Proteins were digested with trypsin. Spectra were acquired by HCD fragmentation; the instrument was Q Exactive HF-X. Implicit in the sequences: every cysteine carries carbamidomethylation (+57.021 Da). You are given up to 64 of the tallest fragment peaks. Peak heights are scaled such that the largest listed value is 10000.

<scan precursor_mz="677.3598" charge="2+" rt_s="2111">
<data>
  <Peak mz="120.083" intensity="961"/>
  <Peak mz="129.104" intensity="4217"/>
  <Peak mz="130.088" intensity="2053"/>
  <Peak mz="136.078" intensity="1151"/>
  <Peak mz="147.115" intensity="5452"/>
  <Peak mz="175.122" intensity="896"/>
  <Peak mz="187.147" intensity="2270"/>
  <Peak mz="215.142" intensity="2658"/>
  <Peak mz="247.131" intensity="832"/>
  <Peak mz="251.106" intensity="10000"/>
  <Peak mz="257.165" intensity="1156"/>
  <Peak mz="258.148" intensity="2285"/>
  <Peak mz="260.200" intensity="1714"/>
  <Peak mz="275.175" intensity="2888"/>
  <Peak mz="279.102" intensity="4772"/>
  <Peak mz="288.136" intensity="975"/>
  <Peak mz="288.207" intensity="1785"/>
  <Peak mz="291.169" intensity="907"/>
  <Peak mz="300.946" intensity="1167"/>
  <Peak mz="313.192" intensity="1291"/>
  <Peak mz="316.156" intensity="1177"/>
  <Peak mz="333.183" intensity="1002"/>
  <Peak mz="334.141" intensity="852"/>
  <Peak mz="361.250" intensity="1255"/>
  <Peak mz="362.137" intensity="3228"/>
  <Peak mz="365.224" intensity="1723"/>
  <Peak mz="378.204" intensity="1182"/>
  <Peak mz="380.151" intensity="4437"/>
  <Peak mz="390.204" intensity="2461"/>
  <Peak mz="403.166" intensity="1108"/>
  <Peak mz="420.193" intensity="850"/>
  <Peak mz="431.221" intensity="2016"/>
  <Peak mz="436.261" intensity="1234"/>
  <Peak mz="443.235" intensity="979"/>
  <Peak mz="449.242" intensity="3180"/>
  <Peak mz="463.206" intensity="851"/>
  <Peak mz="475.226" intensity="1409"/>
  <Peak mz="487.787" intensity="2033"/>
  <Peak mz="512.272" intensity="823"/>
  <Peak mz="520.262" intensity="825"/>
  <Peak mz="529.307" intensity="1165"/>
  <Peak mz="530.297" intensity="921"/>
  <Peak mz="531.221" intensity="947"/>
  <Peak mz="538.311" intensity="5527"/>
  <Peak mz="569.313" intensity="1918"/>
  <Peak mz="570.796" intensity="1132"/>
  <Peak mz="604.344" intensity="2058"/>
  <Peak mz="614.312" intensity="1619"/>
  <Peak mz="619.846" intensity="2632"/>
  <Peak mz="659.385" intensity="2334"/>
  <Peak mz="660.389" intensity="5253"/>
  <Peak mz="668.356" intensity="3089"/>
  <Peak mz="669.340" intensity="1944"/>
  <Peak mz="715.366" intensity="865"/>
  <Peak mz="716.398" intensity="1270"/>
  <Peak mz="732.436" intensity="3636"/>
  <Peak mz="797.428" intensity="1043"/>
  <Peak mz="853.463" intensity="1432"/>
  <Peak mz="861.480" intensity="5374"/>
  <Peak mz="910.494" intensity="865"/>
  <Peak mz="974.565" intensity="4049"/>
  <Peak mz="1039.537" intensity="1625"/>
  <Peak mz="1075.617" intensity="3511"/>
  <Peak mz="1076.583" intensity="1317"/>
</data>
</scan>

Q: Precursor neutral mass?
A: The m/z less the proton mass (1.00728), all multiplied by 2, is 1352.705 Da.

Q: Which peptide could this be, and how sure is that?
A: DYTLEKNETLK
Match probability: 0.99

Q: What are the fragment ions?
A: 251.106 = a2, 538.311 = y9^2+, 147.115 = y1, 861.480 = y7, 279.102 = b2, 380.151 = b3, 129.104 = y1-H2O, 974.565 = y8, 732.436 = y6, 1075.617 = y9, 362.137 = b3-H2O, 668.356 = precursor-H2O^2+, 215.142 = int TL, 619.846 = y10^2+, 258.148 = int EK, 187.147 = int TL-CO, 604.344 = y5, 130.088 = y1-NH3, 487.787 = y8^2+, 260.200 = y2, 475.226 = b4-H2O, 361.250 = y3, 529.307 = y9-H2O^2+, 136.078 = Y immonium

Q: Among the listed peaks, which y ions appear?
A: y1, y2, y3, y5, y6, y7, y8, y9 and y10.